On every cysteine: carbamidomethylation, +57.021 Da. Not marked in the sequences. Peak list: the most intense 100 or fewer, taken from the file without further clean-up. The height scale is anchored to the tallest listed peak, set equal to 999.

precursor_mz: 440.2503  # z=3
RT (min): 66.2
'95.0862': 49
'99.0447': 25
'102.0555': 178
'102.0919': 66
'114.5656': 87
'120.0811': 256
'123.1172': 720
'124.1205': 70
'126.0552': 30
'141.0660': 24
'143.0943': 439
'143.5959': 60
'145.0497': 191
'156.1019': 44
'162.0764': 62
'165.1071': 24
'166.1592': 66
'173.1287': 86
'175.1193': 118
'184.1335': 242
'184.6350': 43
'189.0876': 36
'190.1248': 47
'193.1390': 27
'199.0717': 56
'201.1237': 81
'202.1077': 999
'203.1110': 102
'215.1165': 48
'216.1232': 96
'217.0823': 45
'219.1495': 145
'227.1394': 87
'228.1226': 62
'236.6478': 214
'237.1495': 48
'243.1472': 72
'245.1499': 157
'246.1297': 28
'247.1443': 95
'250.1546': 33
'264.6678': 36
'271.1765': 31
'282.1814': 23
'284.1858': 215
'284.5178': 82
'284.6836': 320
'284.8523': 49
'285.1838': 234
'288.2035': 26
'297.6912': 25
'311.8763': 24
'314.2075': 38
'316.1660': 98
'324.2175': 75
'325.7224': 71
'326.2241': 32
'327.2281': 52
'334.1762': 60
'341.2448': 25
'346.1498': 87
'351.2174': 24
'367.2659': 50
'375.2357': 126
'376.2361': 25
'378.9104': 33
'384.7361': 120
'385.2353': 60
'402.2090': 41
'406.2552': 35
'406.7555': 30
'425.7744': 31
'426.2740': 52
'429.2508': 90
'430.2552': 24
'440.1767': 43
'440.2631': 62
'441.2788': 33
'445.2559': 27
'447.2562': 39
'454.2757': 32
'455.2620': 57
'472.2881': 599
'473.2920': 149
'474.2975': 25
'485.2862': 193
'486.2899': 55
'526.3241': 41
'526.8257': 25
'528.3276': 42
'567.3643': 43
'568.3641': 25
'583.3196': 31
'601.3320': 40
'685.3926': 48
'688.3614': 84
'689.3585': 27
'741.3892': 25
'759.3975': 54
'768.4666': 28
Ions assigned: {"175.1193": "y1 +R", "288.2035": "y2 +I", "375.2357": "y3 +S", "472.2881": "y4 +P", "236.6478": "y4 2+", "601.3320": "y5 +E", "688.3614": "y6 +S", "759.3975": "y7 +A", "247.1443": "b2 +FV", "334.1762": "b3 +S", "447.2562": "b4 +L", "271.1765": "y2-NH3", "454.2757": "y4-H2O", "455.2620": "y4-NH3", "583.3196": "y5-H2O", "741.3892": "y7-H2O", "316.1660": "b3-H2O", "429.2508": "b4-H2O", "219.1495": "a2", "314.2075": "SLI internal", "102.0555": "imm E", "120.0811": "imm F", "237.1495": "y4 2+ isotope", "376.2361": "y3 isotope", "430.2552": "b4-H2O isotope", "473.2920": "y4 isotope", "474.2975": "y4 2nd isotope", "689.3585": "y6 isotope"}
Peptide matches: {"FVSLIASEPSIR": "almost certain, 99%"}
Modified residues: none
Elemental formula: C60H99N15O18
Calculated mass: 1317.7293 Da
Explained intensity: 29%
Bonds covered: 10 of 11
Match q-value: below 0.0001
Protein: ATP synthase gamma chain, chloroplastic (ATP, D8LBF0)
Protein positions: 233-244

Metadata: Organism: Ectocarpus siliculosus. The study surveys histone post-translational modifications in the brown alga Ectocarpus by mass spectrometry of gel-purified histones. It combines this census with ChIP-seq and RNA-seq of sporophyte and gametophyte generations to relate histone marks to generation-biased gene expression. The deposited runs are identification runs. Sample details: strain: Ec32; material: histones from isolated nuclei; extract: acid-extracted histones, SDS-PAGE gel band, protease digest. Cleaved with trypsin. MS2 spectra: HCD, acquired on Q Exactive HF-X.